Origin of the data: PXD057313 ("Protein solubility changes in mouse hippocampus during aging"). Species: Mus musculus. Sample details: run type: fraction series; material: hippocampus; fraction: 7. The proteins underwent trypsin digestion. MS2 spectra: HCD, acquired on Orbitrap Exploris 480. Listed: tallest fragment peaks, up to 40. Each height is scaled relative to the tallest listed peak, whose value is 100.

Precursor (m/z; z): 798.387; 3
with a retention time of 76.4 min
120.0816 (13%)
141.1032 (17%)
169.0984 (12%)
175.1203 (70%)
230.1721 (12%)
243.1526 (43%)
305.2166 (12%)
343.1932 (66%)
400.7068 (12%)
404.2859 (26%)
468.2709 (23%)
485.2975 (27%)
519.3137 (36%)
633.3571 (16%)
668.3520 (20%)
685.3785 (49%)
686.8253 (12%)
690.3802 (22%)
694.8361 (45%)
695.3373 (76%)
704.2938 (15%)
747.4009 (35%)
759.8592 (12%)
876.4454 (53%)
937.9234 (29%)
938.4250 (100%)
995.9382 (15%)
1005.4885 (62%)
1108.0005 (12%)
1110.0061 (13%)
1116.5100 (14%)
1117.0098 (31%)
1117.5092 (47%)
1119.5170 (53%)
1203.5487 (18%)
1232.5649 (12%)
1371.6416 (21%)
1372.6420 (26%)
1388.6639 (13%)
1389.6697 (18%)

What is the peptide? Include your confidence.
(+304.21)-VDGGGGEEPAGSFEDAEGPRR (confidence 99%)

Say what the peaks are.
  175.1203 y1
  343.1932 y6++
  1005.4885 b8
  876.4454 b7
  685.3785 y6
  694.8361 y13++
  243.1526 y4++
  519.3137 b2
  747.4009 b6
  937.9234 y19++
  485.2975 y4
  1372.6420 y13-NH3 isotope
  404.2859 b1
  468.2709 y4-NH3
  690.3802 b5
  1371.6416 y13-NH3
  668.3520 y6-NH3
  1389.6697 y13 isotope
  1203.5487 y11-NH3
  141.1032 int(PA-CO)
  633.3571 b4
  1388.6639 y13
  120.0816 immonium F
  400.7068 y7++
  305.2166 cleaved tag
  169.0984 int(PA)